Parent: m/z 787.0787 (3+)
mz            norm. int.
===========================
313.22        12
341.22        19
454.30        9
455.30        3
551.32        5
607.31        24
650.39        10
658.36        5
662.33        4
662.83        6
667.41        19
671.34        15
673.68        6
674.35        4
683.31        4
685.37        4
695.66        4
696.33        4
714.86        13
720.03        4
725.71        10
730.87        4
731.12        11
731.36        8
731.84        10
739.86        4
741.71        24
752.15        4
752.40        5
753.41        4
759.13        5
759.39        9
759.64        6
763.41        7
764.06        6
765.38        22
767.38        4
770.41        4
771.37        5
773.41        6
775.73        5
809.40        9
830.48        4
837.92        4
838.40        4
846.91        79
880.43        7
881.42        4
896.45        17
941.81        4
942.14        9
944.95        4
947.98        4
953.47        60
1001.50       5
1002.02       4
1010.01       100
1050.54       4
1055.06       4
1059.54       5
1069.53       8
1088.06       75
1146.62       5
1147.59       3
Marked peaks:
y10^2 607.31
y11^2 671.34
y12^2 714.86
y13^2 765.38
y14^2 846.91
y15^2 896.45
y16^2 953.47
y17^2 1010.01
y18^2 1059.54
y19^2 1088.06
y19^3 725.71
y20^3 763.41
b4 341.22
b5 454.30
b7 667.41
b8 830.48
b11 1146.62
y11-18^2 662.33
y11-17^2 662.83
y14-17^2 838.40
y17-17^2 1001.50
b6-17 551.32
b7-17 650.39
a4 313.22
Peptide: AIGVINVYTSQPHLFSQDEIK
Confidence in the match: firm
Runners-up: none
Mods: none
Molecular formula: C107H167N27O33
Calculated monoisotopic mass: 2358.2220 Da
Explained intensity: 70%
Cleavages seen: 11 of 20
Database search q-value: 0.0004
Precursor neutral mass: 2358.214 Da
Residues whose order the peaks leave open: P12-K21

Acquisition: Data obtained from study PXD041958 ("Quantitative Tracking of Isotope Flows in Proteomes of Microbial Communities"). Conditions of this sample: organism: acid mine drainage microbial community; material: biofilm; time: time point 0; setting: laboratory bioreactor, 40 °C, aerobic. Proteins were subjected to digestion with trypsin. The instrument in this experiment was LTQ Orbitrap Velos; ions were fragmented by CID.